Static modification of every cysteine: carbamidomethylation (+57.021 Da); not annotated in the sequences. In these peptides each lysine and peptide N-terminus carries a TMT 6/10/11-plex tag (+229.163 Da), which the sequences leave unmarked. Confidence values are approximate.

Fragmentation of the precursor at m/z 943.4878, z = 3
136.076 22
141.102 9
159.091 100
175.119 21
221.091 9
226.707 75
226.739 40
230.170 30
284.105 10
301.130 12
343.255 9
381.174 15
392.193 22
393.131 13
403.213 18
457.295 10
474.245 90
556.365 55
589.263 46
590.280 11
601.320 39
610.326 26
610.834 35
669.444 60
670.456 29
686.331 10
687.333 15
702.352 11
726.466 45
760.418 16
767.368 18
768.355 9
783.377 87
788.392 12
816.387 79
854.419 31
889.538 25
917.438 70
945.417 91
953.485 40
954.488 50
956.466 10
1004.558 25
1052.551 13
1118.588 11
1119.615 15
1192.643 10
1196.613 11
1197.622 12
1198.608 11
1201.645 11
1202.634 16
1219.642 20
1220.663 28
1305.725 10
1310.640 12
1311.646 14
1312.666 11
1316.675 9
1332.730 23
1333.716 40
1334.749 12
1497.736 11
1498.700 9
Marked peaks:
  136.076 imm Y
  159.091 imm W
  175.119 y1
  221.091 int. GY
  230.170 tag ion
  301.130 int. WN
  343.255 b1
  381.174 int. APPD
  392.193 y7++
  403.213 y3
  457.295 b3
  474.245 y4
  556.365 b4
  589.263 y5
  590.280 y12-NH3++
  669.444 b5
  670.456 b5 isotope
  686.331 y6
  726.466 b6
  783.377 y7
  854.419 y8
  889.538 b7
  953.485 y9
  1004.558 b8
  1052.551 y10
  1118.588 b9
  1196.613 y12
  1197.622 y12 isotope
  1198.608 y12 2nd isotope
  1201.645 b10-H2O
  1202.634 b10-NH3
  1219.642 b10
  1220.663 b10 isotope
  1310.640 y13
  1311.646 y13 isotope
  1312.666 y13 2nd isotope
  1332.730 b11
Potential peptides:
- IGGVIGYDNTLWNGSVVAPPDAPMR [0.99]
Precursor error: -4.0 ppm; Matched intensity: 58%; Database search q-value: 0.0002; Species: Arabidopsis thaliana; Measured neutral mass: 2827.442 Da

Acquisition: The sample derives from Arabidopsis thaliana. Whole 9-day-old seedlings treated 12 h with 5 µg/mL tunicamycin or untreated; urea lysis, TCA precipitation, trypsin digestion, TMT labelling, high-pH reverse-phase fractionation, nanoLC-MS/MS on Q Exactive Plus. Proteins were cut into peptides with trypsin. Peptides were fragmented with HCD.